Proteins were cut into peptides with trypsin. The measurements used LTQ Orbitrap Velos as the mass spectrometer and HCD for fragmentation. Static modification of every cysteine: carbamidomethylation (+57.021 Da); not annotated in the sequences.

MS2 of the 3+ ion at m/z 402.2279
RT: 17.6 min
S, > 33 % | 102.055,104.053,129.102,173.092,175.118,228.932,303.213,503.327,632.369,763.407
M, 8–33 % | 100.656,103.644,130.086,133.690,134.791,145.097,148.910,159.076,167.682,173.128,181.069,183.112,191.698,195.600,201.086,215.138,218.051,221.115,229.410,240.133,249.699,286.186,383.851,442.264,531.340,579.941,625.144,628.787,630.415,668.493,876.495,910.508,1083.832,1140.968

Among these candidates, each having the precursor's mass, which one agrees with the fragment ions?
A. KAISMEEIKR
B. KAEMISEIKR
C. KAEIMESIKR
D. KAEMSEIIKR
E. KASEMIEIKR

Best fit: C
Match counts for b and y ions: 2 for A, 4 for B, 7 for C, 3 for D and 2 for E.

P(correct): 0.99
Fragment assignments: imm E (102.06), imm M (104.05), y1 (175.12), b2-NH3 (183.11), y2-NH3 (286.19), y2 (303.21), b4 (442.26), y4 (503.33), y5 (632.37), y6 (763.41), y7 (876.50)